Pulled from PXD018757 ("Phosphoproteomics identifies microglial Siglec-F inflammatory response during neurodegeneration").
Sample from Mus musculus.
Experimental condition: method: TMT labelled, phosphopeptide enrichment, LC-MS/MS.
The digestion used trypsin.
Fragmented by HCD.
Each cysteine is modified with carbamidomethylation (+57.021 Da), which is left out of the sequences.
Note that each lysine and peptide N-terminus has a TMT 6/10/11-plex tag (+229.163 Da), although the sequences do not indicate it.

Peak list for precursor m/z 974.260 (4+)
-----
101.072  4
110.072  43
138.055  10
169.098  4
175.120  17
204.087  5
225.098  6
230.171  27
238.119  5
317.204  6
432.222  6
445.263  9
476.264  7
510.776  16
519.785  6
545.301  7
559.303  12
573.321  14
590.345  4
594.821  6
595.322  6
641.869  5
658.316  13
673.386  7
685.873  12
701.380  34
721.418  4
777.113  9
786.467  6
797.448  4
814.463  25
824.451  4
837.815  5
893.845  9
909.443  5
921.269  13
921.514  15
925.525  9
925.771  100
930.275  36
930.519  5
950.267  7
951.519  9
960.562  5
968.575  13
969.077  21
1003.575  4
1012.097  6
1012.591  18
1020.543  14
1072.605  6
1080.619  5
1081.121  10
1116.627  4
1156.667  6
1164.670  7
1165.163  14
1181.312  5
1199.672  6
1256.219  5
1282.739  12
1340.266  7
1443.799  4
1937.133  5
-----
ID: SQQQLHS[+79.9663]PALS[+79.9663]PAHSPAKQPLGKPEQER - 0.98
Mods: phosphorylation on S7 and phosphorylation on S11 | Molecular formula: C155[13C]12H274N45[15N]3O54P2 | Explained intensity: 53% | Bonds covered: 15 of 27 | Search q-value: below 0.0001 | Protein match: Protein bassoon (Bsn, O88737) | Protein positions: 235-262 | Neutral mass: 3893.011 Da | Stretches of unproven order: S7-S11, P12-A13, P16-Q19, P20-L21, G22-K23, P24-E25, Q26-E27
Labelled peaks:
m/z 101.072: Imm-Q
m/z 110.072: Imm-H
m/z 175.120: y1
m/z 230.171: tag ion
m/z 317.204: b1
m/z 432.222: y3
m/z 445.263: b2
m/z 476.264: b6²⁺
m/z 510.776: b7-H3PO4²⁺
m/z 559.303: b8-H3PO4²⁺
m/z 573.321: b3
m/z 594.821: b9-H3PO4²⁺
m/z 595.322: b9-H3PO4²⁺ iso1
m/z 641.869: y9²⁺
m/z 658.316: y5
m/z 673.386: a4
m/z 701.380: b4
m/z 786.467: a5
m/z 797.448: b5-NH3
m/z 814.463: b5
m/z 951.519: b6
m/z 968.575: y13²⁺
m/z 969.077: y13²⁺ iso1
m/z 1003.575: y14-NH3²⁺
m/z 1012.097: y14²⁺
m/z 1020.543: b7-H3PO4
m/z 1072.605: y7
m/z 1080.619: y15²⁺
m/z 1081.121: y15²⁺ iso1
m/z 1164.670: y17²⁺
m/z 1165.163: y17²⁺ iso1
m/z 1282.739: y9